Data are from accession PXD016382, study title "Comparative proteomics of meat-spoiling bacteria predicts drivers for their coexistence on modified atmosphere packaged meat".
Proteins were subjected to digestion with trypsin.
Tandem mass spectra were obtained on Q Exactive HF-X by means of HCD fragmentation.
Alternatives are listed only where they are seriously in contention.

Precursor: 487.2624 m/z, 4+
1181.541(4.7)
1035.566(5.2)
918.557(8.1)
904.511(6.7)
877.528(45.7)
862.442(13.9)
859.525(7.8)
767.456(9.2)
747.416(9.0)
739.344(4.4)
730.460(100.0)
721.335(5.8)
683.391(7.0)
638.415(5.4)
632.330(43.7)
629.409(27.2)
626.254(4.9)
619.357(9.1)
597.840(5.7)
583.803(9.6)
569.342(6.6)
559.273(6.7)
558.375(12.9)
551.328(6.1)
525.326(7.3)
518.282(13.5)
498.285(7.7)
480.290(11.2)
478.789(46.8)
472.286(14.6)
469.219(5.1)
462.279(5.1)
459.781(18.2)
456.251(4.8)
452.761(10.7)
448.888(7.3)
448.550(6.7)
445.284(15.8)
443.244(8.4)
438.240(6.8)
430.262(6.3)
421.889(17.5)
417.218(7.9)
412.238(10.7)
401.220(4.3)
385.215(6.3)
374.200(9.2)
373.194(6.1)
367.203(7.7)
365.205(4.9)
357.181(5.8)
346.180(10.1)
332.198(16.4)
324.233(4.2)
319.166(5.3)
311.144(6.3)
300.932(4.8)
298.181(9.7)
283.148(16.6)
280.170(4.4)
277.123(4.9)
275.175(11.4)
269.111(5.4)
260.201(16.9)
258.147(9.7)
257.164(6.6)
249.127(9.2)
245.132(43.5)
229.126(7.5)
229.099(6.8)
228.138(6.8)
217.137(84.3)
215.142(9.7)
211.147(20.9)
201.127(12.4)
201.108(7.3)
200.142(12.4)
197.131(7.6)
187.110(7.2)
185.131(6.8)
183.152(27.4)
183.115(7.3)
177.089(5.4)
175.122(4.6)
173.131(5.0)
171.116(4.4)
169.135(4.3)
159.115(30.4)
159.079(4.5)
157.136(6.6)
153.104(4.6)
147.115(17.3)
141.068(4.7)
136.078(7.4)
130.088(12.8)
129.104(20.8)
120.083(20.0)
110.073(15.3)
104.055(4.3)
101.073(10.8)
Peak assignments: imm Q 101.073 | imm M 104.055 | imm H 110.073 | y1-H2O 129.104 | y1-NH3 130.088 | y1 147.115 | a2 183.152 | b2 211.147 | y2-H2O 257.164 | y2-NH3 258.147 | y2 275.175 | int. PIS-H2O 280.170 | int. PIS 298.181 | b3 324.233 | int. PISS 385.215 | y3 412.238 | y10+++ 421.889 | y7++ 452.761 | int. PISSA 456.251 | b5-H2O 480.290 | y8++ 518.282 | y4 525.326 | b6-H2O 551.328 | b6 569.342 | y9++ 583.803 | int. PMMHE 626.254 | y10++ 632.330 | y5 638.415 | y6 767.456 | y7 904.511
Proposed peptide: LPISSANPMMHEIIHQK (prob. 99%)
PTMs: none
Elemental formula: C85H140N24O24S2
Intensity explained: 28%
Organism: Brochothrix thermosphacta
Precursor neutral mass: 1945.020 Da